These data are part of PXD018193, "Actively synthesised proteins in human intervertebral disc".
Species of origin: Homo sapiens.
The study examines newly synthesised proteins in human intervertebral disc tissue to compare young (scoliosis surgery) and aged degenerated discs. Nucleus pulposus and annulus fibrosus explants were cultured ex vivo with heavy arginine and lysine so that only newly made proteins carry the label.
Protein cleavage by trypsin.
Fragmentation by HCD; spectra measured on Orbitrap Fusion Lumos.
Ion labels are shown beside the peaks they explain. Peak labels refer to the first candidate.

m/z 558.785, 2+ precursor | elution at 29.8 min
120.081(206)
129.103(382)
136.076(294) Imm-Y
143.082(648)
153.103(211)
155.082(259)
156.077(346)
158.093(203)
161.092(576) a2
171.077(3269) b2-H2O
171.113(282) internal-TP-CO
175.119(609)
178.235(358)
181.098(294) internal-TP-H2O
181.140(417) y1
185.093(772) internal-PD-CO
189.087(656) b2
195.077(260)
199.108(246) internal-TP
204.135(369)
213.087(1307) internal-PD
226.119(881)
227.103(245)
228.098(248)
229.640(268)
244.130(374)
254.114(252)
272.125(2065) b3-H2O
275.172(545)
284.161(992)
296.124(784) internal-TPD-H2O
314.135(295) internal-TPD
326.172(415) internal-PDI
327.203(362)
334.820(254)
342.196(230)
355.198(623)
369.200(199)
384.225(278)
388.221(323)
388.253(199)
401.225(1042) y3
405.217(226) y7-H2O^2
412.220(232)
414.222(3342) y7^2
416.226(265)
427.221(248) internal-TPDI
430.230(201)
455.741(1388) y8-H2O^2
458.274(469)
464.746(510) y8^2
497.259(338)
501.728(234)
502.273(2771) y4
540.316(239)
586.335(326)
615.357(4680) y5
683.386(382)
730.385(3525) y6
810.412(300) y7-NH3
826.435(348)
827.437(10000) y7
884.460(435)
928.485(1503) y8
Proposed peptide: STTPDITGYR[Label:13C(6)]
P(correct): 99%
Monoisotopic mass: 1115.5554 Da | Backbone bonds with an ion: 7 of 9 | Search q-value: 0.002 | Protein: Fibronectin (FN1, P02751) | Observed mass: 1115.555 Da